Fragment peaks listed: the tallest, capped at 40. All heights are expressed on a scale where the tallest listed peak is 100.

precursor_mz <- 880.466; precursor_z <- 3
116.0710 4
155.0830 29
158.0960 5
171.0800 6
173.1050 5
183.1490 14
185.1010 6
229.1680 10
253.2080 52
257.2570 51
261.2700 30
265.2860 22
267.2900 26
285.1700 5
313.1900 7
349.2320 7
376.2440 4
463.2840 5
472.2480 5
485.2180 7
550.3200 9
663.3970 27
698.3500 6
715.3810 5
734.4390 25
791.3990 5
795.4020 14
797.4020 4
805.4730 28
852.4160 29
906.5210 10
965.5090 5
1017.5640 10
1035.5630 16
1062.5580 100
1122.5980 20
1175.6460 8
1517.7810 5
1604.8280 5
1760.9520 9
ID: [+304.2071]-ASSLAATESPGSTLPIGPPEAEPR, 0.99
Bond coverage: 15 of 23
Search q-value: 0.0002
Order not fixed by the main ion series: A1-S2, P10-T13, P19-E20, A21-R24
Assignments:
155.0830: int(PG)
463.2840: b2
472.2480: y4
550.3200: b3
663.3970: b4
698.3500: y6
734.4390: b5
795.4020: y7
805.4730: b6
852.4160: y8
906.5210: b7
965.5090: y9
1017.5640: b8-H2O
1035.5630: b8
1062.5580: y10
1122.5980: b9
1175.6460: y11
1517.7810: y15
1604.8280: y16

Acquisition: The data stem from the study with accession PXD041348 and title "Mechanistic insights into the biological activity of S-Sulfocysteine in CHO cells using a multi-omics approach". The sample derives from Cricetulus griseus. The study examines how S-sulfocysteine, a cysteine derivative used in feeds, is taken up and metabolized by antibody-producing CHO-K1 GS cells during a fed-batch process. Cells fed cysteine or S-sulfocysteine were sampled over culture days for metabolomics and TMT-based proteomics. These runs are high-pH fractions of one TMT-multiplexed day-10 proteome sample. The sample: run type: fraction series; strain: CHO-K1 GS; material: cells; extract: tryptic peptides, high pH reversed-phase fraction; fraction: fraction 2. Protein digestion was performed with trypsin. Measured on timsTOF Pro.